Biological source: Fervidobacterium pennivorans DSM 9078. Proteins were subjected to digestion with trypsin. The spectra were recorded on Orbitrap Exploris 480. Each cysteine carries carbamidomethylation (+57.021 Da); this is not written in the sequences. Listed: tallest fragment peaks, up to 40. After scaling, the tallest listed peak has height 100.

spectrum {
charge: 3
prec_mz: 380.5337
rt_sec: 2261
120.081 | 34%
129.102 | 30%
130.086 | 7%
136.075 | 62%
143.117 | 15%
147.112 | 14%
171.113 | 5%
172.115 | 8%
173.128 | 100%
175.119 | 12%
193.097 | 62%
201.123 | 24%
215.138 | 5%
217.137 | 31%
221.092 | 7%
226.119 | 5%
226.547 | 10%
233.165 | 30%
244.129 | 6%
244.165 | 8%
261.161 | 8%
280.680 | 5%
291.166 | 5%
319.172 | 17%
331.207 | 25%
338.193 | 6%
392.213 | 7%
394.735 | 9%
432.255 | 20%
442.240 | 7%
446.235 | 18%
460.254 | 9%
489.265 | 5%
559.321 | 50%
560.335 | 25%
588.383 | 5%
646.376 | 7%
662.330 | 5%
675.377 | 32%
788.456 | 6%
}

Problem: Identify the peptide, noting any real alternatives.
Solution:
1. GYMIDKLGSR (confidence 0.99)

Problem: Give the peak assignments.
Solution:
* 175.119 = y1
* 319.172 = y3
* 432.255 = y4
* 280.680 = y5^2+
* 675.377 = y6
* 338.193 = y6^2+
* 788.456 = y7
* 394.735 = y7^2+
* 460.254 = y8^2+
* 221.092 = b2
* 193.097 = a2
* 136.075 = imm(Y)

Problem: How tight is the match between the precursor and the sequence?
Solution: From the calculated m/z, 380.5341, an error of -1.1 ppm follows.

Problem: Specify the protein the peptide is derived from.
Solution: Zn-dependent protease-like protein (Ferpe_1909, H9UEL5), residues 316 to 325.